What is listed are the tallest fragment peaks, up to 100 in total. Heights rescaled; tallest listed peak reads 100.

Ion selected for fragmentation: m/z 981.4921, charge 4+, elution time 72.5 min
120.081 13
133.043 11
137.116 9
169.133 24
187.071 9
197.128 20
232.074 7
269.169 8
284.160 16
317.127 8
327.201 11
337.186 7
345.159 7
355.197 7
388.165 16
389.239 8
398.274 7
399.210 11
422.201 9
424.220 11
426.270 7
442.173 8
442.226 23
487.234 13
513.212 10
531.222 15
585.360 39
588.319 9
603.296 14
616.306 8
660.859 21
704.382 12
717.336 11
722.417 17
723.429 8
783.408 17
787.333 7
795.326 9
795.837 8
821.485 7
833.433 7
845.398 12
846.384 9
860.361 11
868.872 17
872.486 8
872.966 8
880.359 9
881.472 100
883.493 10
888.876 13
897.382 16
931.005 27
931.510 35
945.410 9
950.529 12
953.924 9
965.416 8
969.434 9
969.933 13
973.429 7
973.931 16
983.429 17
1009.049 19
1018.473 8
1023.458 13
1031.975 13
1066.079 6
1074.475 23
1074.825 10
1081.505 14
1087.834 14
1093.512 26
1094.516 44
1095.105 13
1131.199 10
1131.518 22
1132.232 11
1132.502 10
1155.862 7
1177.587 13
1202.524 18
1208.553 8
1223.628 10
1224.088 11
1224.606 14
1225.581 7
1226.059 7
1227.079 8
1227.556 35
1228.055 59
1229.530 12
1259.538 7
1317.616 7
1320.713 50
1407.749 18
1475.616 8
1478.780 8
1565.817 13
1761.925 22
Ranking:
1. NRGAGFNQNN(+0.98)GAGSENFGLGVVPVSASPSSVEVHPVLEK (moderate)
2. NRGAGFNQN(+0.98)NGAGSENFGLGVVPVSASPSSVEVHPVLEK (very weak)
The peaks do not settle the modification site.
From protein: YTH domain-containing family protein 3 (YTHDF3, Q7Z739) | Organism: Homo sapiens | Measured neutral mass: 3921.939 Da
Assignments (best match):
* 120.081 = imm F
* 169.133 = internal VP-CO
* 197.128 = internal VP
* 284.160 = internal PVS
* 327.201 = internal GLGV
* 355.197 = internal PVSA
* 389.239 = y3+
* 399.210 = b4+
* 442.226 = internal PVSAS
* 585.360 = y5+
* 603.296 = b6+
* 660.859 = y12++
* 704.382 = y13++
* 717.336 = b7+
* 722.417 = y6+
* 783.408 = y15++
* 795.326 = b16++
* 821.485 = y7+
* 845.398 = b8+
* 860.361 = b17-NH3++
* 868.872 = b17++
* 872.966 = y17-NH3++
* 881.472 = y17++
* 888.876 = b18-NH3++
* 897.382 = b18++
* 931.005 = y18++
* 931.510 = y18++ isotope
* 945.410 = b19-NH3++
* 950.529 = y8+
* 953.924 = b19++
* 973.429 = b20-H2O++
* 973.931 = b20-NH3++
* 1009.049 = y20++
* 1023.458 = b21-NH3++
* 1031.975 = b21++
* 1074.475 = b10+
* 1081.505 = b22++
* 1202.524 = b12+
* 1259.538 = b13+
* 1320.713 = y12+
* 1407.749 = y13+
* 1475.616 = b15+
* 1478.780 = y14+
* 1565.817 = y15+
* 1761.925 = y17+

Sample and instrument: Organism of origin: Homo sapiens. Peptides were generated by digestion with trypsin. Fragmented using HCD.